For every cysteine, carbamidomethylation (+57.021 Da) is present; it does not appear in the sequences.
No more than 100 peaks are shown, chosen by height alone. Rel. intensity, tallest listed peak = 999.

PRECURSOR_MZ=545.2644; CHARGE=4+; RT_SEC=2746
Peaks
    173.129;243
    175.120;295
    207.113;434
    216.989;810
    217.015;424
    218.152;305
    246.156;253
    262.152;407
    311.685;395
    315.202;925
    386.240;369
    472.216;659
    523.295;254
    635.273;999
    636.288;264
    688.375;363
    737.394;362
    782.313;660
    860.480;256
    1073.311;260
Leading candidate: ARDEYM(+15.99)QM(+15.99)LASIDVHAPAK
Est. probability: 99%
PTMs: oxidation on M6 and oxidation on M8; Elemental formula: C92H148N26O31S2; Monoisotopic mass: 2177.0245 Da; Precursor mass error: +1.8 ppm; Share of listed intensity explained: 60%; Bonds covered: 9 of 18; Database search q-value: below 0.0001; Measured neutral mass: 2177.028 Da
Assignments:
y2+ 218.152
y5++ 262.152
y6++ 311.685
y3+ 315.202
y4+ 386.240
b4+ 472.216
y5+ 523.295
b5+ 635.273
y7+ 737.394
b6+ 782.313

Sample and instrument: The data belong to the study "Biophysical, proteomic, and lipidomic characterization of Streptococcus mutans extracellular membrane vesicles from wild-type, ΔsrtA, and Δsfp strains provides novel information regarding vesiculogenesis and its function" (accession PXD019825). Species sampled: Streptococcus mutans serotype C. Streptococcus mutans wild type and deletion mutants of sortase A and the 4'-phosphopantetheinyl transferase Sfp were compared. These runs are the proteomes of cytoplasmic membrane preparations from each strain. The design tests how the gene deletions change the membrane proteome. Sample conditions: material: cytoplasmic membrane; medium: Terleckyj defined medium; genotype: srtA deletion. Protease: trypsin. Which instrument? Q Exactive HF.